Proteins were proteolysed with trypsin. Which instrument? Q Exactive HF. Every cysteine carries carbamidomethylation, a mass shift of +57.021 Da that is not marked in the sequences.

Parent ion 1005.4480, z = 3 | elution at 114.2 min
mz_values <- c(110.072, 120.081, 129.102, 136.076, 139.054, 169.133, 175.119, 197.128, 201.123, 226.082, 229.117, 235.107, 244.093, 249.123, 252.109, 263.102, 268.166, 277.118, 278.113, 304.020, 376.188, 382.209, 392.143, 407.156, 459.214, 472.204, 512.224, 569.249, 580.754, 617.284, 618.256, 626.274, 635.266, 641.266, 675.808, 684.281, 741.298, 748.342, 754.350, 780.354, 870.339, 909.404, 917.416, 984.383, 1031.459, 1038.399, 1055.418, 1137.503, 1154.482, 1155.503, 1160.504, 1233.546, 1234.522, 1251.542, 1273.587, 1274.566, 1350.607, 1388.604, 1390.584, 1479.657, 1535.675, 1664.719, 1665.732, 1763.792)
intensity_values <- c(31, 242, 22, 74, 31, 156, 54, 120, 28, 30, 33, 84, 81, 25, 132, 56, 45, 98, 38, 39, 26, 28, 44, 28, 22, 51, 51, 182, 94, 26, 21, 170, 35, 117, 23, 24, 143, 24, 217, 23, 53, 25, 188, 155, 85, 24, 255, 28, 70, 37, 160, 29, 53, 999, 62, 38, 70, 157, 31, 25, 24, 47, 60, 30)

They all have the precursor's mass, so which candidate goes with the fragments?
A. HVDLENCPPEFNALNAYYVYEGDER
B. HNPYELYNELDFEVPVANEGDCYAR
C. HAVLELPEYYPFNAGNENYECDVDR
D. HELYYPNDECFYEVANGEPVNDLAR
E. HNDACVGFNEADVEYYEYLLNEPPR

Choose B, HNPYELYNELDFEVPVANEGDCYAR. Matching b and y ions: 1 for A, 27 for B, 1 for C, 3 for D and 2 for E.

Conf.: high
Fragment ions: 110.07 imm H; 120.08 imm F; 136.08 imm Y; 169.13 int VP-CO; 175.12 y1; 197.13 int VP; 201.12 int LD-CO; 226.08 int NE-H2O; 229.12 int LD; 235.11 int YA; 244.09 int NE; 249.12 int FE-CO; 252.11 b2; 263.10 int DF; 268.17 int PVA; 277.12 int FE; 278.11 int YN; 376.19 int LDF; 382.21 int PVAN; 392.14 int DFE; 407.16 int YNE; 459.21 b7++; 472.20 int NELD; 512.22 b4; 569.25 y4; 580.75 b9++; 626.27 y11++; 641.27 b5; 675.81 y12++; 684.28 y5; 741.30 y6; 754.35 b6; 780.35 int PYELYN; 870.34 y7; 917.42 b7; 984.38 y8; 1031.46 b8; 1038.40 y9-NH3; 1055.42 y9; 1154.48 y10; 1160.50 b9; 1234.52 y11-NH3; 1251.54 y11; 1273.59 b10; 1350.61 y12; 1388.60 b11; 1479.66 y13; 1535.68 b12; 1664.72 b13; 1665.73 b13 isotope; 1763.79 b14